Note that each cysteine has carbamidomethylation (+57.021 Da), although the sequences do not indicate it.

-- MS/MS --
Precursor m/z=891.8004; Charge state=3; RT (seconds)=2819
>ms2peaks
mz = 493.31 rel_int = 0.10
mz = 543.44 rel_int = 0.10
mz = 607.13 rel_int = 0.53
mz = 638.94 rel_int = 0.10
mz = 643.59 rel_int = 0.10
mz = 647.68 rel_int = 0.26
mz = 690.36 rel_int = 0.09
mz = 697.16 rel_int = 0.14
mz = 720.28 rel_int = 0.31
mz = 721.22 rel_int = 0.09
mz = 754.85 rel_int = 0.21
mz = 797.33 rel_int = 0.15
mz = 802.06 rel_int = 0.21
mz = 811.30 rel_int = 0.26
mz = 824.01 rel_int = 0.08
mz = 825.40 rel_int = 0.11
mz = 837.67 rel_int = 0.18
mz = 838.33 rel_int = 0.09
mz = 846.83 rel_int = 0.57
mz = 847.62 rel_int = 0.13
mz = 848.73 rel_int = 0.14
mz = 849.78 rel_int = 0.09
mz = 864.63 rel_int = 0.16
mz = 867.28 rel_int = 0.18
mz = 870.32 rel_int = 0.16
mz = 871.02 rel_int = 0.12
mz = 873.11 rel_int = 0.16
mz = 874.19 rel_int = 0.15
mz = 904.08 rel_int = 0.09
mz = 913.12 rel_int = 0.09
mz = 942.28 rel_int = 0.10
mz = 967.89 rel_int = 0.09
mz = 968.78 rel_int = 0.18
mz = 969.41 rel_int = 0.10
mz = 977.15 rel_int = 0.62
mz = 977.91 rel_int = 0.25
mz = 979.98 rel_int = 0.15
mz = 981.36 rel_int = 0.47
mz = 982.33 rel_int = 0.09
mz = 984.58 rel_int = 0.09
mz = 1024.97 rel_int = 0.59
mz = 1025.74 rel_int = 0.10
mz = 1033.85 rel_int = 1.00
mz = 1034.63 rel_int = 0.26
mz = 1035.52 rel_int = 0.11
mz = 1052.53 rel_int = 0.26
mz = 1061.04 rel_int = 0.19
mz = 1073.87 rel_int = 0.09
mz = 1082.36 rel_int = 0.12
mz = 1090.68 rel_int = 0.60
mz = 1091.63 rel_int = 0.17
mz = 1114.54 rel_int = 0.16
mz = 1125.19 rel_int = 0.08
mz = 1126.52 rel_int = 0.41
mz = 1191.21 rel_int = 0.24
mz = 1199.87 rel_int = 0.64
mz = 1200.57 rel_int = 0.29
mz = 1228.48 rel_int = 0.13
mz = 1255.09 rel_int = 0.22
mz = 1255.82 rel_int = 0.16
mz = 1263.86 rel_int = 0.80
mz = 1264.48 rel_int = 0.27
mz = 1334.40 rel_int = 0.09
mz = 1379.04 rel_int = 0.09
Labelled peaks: 493.31: y5, 607.13: y6 +N, 720.28: y7 +L, 867.28: y8 +F, 981.36: y9 +N, 1052.53: y10 +A, 690.36: y13++ +VDL, 969.41: b9, 647.68: b12++ +PEV, 697.16: b13++ +V, 754.85: b14++ +D, 811.30: b15++ +L, 846.83: b16++ +A, 904.08: b17++ +N, 977.15: b18++ +F, 1033.85: b19++ +L, 1126.52: b21++ +NA, 1199.87: b22++ +M(ox), 1228.48: b23++ +G, 1263.86: b24++ +A, 638.94: b12-H2O++, 1024.97: b19-H2O++, 1191.21: b22-H2O++, 721.22: y7 13C, 982.33: y9 13C
Matches:
1. SVLQNAAREPEVVDLANFLNAM(ox)GAK - 99%
Modified residues: oxidation on M22
Share of listed intensity explained: 58%
Backbone bonds with an ion: 14 of 24
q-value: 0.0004
Order not shown by the fragments: S1-E9, P10-V12

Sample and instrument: Digestion was done with trypsin. The mass spectrometer used was LTQ Orbitrap, with CID as the fragmentation method. Fragment m/z values are accurate only to about 0.5.